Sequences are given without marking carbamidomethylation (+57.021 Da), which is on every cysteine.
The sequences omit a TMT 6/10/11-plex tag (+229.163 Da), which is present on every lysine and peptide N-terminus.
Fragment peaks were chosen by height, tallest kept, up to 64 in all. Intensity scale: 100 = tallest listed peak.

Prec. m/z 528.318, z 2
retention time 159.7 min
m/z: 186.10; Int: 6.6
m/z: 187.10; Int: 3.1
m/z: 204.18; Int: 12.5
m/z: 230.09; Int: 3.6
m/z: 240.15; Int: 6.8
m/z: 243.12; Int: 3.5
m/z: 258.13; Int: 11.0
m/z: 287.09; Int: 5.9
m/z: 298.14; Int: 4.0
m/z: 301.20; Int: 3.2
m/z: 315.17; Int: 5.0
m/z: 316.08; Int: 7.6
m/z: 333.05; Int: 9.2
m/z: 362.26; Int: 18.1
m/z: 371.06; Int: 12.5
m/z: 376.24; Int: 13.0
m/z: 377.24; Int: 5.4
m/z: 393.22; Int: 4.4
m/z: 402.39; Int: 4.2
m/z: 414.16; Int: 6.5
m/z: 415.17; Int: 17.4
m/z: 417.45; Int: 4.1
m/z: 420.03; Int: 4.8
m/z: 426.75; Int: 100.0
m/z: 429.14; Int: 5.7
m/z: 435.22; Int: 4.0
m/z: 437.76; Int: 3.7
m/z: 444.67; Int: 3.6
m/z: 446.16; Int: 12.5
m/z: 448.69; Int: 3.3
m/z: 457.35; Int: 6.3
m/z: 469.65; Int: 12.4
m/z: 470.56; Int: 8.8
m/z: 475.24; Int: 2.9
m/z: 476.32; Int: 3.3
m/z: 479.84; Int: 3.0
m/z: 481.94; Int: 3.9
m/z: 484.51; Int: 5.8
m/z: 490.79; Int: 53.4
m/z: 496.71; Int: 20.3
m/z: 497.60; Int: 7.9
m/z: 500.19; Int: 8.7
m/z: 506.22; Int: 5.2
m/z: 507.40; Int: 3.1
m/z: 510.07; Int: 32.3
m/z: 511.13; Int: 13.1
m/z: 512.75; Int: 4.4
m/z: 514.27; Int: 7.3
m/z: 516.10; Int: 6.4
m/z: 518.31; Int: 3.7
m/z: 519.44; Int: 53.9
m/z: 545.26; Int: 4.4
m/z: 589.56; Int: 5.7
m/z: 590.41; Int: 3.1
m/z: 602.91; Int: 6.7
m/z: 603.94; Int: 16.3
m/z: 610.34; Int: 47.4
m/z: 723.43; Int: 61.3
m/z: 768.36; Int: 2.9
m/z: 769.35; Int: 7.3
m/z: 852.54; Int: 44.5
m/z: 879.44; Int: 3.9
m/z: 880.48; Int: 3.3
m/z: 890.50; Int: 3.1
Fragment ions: 204.18 y(2) +QG, 333.05 y(3) +E, 446.16 y(4) +L, 545.26 y(5) +V, 301.20 b(1) +A, 610.34 b(4) +PLV, 723.43 b(5) +L, 852.54 b(6) +E, 186.10 y(2)-H2O, 316.08 y(3)-NH3, 429.14 y(4)-NH3, 519.44 p-H2O 2+
Candidate: APLVLEQG [0.99]
Molecular formula: C45[13C]4H83N10[15N]O14
Theoretical neutral mass: 1054.6226 Da
Share of listed intensity explained: 34%
Protein: Hydroxymethylglutaryl-CoA synthase, mitochondrial (Hmgcs2, P22791)
Residues: 222-229
Protein's organism: Rattus norvegicus
Neutral mass: 1054.621 Da
Cleavage: one end was not made by the enzyme

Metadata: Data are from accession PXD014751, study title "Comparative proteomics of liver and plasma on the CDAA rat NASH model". Organism(s): Rattus norvegicus. Experimental condition: strain: Han Wistar (RjHan:WI); time: 12 weeks on diet; diet: CDAA and CSAA animals mixed in one TMT plex. Proteins were subjected to digestion with trypsin. How were the spectra acquired? On Orbitrap Fusion Lumos, using CID. Expect fragment mass errors of up to 0.5 m/z.